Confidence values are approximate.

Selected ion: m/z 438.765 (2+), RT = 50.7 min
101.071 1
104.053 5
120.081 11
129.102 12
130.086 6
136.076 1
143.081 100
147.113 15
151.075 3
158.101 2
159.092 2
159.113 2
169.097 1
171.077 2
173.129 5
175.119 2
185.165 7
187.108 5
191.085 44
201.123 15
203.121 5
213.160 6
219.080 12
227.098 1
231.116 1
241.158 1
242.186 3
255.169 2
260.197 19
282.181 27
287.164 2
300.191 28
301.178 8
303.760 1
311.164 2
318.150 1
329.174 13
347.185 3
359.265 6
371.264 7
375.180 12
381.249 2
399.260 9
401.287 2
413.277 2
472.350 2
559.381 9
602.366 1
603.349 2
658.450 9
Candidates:
* SMVSLVIK (confidence 0.99)
Modified residues: none
Elemental formula: C39H73N9O11S
Explained intensity: 47%
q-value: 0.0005
Observed mass: 875.515 Da
Order taken from the database: S1-M2
Peak identities:
imm. M: 104.053
y1-H2O: 129.102
y1-NH3: 130.086
y1: 147.113
a2: 191.085
b2: 219.080
y2-H2O: 242.186
y2: 260.197
internal-VSL-H2O: 282.181
internal-VSL: 300.191
b3: 318.150
y3: 359.265
internal-VSLV: 399.260
internal-SLVI: 413.277
y4: 472.350
y5: 559.381
y6: 658.450

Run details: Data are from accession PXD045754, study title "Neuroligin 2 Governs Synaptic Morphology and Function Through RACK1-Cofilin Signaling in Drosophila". Sampled organism(s): Drosophila melanogaster. The study asks how Drosophila Neuroligin 2 (DNlg2) controls F-actin assembly at the neuromuscular junction. Mass spectrometry was used to find DNlg2-interacting proteins. One experiment used GFP-Trap pull-down of EGFP-tagged DNlg2 against a GFP-only control. The other used GST pull-downs of the extracellular and intracellular DNlg2 fragments incubated with adult fly head lysate. Proteins were cut into peptides with trypsin. Acquisition details: instrument Q Exactive, fragmentation HCD.